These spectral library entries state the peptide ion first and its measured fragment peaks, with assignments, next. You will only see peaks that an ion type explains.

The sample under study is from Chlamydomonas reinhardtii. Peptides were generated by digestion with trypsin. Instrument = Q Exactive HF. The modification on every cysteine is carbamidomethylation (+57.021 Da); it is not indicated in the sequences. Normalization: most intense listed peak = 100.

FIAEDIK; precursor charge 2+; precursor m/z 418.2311
<peaks>
#1 120.081  28 F immonium
#2 129.102  12 y1-H2O
#3 130.086  4 y1-NH3
#4 147.113  11 y1
#5 233.165  37 a2
#6 260.197  26 y2
#7 261.160  4 b2
#8 316.114  46 internal AED
#9 375.224  13 y3
#10 429.196  17 internal IAED
#11 504.267  10 y4
#12 575.303  100 y5
#13 688.385  31 y6
</peaks>
Assignment confidence: 99%